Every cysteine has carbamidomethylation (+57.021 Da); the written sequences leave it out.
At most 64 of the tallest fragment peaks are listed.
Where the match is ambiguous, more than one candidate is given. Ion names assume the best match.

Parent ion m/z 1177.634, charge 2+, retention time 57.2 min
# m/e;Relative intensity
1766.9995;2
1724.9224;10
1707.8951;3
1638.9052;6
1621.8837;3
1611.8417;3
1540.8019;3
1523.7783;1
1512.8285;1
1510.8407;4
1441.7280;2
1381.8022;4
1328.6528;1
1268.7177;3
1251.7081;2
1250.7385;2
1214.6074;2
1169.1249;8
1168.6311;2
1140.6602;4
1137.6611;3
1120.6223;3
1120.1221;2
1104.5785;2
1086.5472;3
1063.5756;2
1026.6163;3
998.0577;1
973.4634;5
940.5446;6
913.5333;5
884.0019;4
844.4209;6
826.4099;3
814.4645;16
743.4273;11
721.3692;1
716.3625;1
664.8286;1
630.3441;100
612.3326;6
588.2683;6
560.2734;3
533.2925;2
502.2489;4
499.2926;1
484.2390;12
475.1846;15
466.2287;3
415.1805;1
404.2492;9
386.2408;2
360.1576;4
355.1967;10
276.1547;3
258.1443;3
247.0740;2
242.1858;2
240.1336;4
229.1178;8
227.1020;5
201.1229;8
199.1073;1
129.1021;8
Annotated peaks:
y1-18: 129.10
int. PE-28: 199.11
a2: 201.12
int. PE: 227.10
b2: 229.12
int. LK: 242.19
int. MD: 247.07
y2-18: 258.14
y2: 276.15
int. PEK: 355.20
b3: 360.16
y3-18: 386.24
y3: 404.25
b4: 475.18
int. PEKE: 484.24
y4: 533.29
a5: 560.27
b5: 588.27
y5-18: 612.33
y5: 630.34
b11^2+: 664.83
b6: 716.36
b12^2+: 721.37
y6: 743.43
y7: 814.46
b7-18: 826.41
b7: 844.42
y15^2+: 884.00
y8: 913.53
y16^2+: 940.54
b8: 973.46
y17^2+: 998.06
y9: 1026.62
y18^2+: 1063.58
b9: 1086.55
b19^2+: 1104.58
y19^2+: 1120.12
y19^2+ M+1: 1120.62
y10: 1140.66
p-18^2+: 1168.63
p-17^2+: 1169.12
b10: 1214.61
y11: 1268.72
b11: 1328.65
y12: 1381.80
b12: 1441.73
y13: 1510.84
b13-17: 1523.78
b13: 1540.80
b14: 1611.84
y14-17: 1621.88
y14: 1638.91
b15-17: 1707.90
b15: 1724.92
y15: 1767.00
Candidate peptides: {"DIMDLKQELQNLVAIPEKEK": "99%"}
Matched intensity: 94%
Bonds covered: 19 of 19
From protein: bMERB domain-containing protein 1 (BMERB1, Q96MC5)
Organism: Homo sapiens
Residues the ladder does not order: none

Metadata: Species of origin: Homo sapiens. The protein sample was treated with trypsin for digestion. Fragmentation | HCD.